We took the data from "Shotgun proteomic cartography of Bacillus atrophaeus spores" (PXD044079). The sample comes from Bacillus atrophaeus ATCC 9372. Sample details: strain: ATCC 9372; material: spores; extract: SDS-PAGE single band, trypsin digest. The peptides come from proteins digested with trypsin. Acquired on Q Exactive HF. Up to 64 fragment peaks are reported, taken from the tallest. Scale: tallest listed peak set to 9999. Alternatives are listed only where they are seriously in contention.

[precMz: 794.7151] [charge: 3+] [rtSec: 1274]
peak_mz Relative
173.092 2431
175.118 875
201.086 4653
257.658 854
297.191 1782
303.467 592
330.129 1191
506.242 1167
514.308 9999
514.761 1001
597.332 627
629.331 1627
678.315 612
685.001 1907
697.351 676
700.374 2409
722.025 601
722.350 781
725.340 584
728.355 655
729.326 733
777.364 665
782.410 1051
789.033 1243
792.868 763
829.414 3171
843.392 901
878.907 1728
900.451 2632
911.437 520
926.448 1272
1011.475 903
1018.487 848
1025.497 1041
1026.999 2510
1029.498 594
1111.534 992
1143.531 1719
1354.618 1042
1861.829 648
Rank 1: AEEPAKATGAGQQDQAEADPNKR - very high
Chemical formula: C96H156N32O39; Error: +1.1 ppm; Intensity explained: 85%; Cleavages seen: 15 of 22; Protein's organism: Bacillus atrophaeus; Order not fixed by the main ion series: A1-E2, P4-K6, G9-A10, G11-Q12, P20-K22
Identified fragments:
175.118	y1
514.308	y4
257.658	y4^2+
629.331	y5
700.374	y6
829.414	y7
900.451	y8
514.761	y9^2+
1143.531	y10
792.868	y15^2+
843.392	y16^2+
878.907	y17^2+
1026.999	y20^2+
685.001	y20^3+
201.086	b2
330.129	b3
697.351	b7
926.448	b10
1111.534	b12
1354.618	b14
777.364	b16^2+
1011.475	y9-NH3
506.242	y9-NH3^2+
1018.487	y20-NH3^2+
173.092	a2
789.033	precursor-NH3^3+
297.191	PAK internal